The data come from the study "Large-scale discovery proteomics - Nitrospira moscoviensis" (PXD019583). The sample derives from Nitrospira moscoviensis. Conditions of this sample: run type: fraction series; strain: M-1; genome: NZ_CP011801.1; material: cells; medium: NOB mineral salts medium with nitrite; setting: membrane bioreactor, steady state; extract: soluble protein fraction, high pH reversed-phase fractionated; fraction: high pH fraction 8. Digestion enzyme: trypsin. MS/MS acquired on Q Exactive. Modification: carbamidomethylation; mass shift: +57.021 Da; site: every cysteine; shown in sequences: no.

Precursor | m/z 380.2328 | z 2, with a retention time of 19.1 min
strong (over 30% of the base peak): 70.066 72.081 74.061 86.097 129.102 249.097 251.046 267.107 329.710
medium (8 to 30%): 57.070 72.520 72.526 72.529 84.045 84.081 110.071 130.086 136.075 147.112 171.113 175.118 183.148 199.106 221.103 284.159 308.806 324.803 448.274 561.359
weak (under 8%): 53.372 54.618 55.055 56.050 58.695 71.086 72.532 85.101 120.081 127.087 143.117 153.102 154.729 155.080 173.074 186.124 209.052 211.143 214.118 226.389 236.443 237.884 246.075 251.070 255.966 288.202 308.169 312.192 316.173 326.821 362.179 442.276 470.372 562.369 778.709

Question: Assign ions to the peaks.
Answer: y1 (147.11), y4 (448.27), y5 (561.36), y6 2+ (329.71), b2 (199.11), b3 (312.19), y1-H2O (129.10), y1-NH3 (130.09), a1 (74.06), a2 (171.11), Imm-P (70.07), Imm-K-NH3 (84.08), Imm-L/I (86.10)

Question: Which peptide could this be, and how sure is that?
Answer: TPLTSIK (98%)

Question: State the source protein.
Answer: histidine kinase (NITMOv2_1749, A0A0K2GBC0), residues 630 to 636; the same sequence is also encoded elsewhere (other genes: 1).

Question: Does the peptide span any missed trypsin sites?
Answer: Missed sites: 0.

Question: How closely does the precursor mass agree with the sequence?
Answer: The theoretical m/z is 380.2342, which gives an error of -3.6 ppm.

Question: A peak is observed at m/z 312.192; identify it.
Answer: What appears at m/z 312.192 is b3, namely the first 3 residues (TPL), charge 1+.